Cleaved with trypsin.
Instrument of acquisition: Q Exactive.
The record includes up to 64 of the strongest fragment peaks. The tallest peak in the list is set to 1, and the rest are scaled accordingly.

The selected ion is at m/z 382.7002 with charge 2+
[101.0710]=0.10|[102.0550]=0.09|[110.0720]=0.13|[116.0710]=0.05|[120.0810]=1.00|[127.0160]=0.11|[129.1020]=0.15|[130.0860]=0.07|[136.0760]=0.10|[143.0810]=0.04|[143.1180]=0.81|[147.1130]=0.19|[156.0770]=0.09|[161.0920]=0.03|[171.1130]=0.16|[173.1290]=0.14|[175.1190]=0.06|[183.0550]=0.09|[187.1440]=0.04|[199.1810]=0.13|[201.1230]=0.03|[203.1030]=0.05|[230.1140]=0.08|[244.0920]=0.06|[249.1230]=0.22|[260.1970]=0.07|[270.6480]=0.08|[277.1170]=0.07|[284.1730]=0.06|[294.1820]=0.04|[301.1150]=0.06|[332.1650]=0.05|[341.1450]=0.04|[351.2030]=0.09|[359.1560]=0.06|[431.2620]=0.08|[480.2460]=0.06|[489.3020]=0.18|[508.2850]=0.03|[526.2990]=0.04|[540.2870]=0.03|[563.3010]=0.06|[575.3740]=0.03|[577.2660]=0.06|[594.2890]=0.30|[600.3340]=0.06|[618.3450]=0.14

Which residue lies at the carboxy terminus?
The residue is lysine (K).

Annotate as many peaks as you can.
120.0810: immonium F | 143.1180: a2 | 594.2890: y5 | 147.1130: y1 | 171.1130: b2 | 129.1020: y1-H2O | 102.0550: immonium E | 351.2030: y3 | 130.0860: y1-NH3 | 244.0920: NE internal | 301.1150: NEG internal | 480.2460: y4 | 577.2660: y5-NH3 | 294.1820: y2

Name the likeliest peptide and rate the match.
GLNEGFK (very high)